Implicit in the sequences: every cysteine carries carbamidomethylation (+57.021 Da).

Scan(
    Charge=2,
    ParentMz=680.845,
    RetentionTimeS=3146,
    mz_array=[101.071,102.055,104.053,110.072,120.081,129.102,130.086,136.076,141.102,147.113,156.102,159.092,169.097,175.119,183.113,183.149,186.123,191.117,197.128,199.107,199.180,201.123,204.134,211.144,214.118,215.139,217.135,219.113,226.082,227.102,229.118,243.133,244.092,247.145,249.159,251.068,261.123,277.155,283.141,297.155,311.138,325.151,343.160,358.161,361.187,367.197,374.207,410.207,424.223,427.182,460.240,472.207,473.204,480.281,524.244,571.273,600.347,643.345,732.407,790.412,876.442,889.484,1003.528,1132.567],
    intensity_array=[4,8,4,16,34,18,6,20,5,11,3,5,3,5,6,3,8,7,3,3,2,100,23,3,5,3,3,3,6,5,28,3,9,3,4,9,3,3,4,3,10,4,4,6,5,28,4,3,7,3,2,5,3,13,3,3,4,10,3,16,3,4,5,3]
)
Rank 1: DLENVFYLYGK
Conf.: 0.99
Modifications: none | Theoretical neutral mass: 1359.6711 Da | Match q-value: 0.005 | Order taken from the database: D1-L2
Peak labels: {"102.055": "immonium E", "120.081": "immonium F", "129.102": "y1-H2O", "130.086": "y1-NH3", "136.076": "immonium Y", "147.113": "y1", "186.123": "y2-H2O", "201.123": "a2", "204.134": "y2", "214.118": "int(NV)", "215.139": "int(LE-CO)", "226.082": "int(EN-H2O)", "229.118": "b2", "243.133": "int(LE)", "244.092": "int(EN)", "247.145": "int(VF)", "249.159": "int(YL-CO)", "277.155": "int(YL)", "283.141": "int(FY-CO)", "311.138": "int(FY)", "325.151": "int(ENV-H2O)", "343.160": "int(ENV)", "358.161": "b3", "361.187": "int(NVF)", "367.197": "y3", "410.207": "int(VFY)", "424.223": "int(FYL)", "472.207": "b4", "480.281": "y4", "571.273": "b5", "643.345": "y5", "790.412": "y6", "889.484": "y7", "1003.528": "y8", "1132.567": "y9"}

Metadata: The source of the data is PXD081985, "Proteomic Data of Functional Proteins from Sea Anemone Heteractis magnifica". Sample conditions: organism: Heteractis magnifica; material: tentacle tissue. Enzyme: trypsin. The mass spectrometer used was Q Exactive, with HCD as the fragmentation method.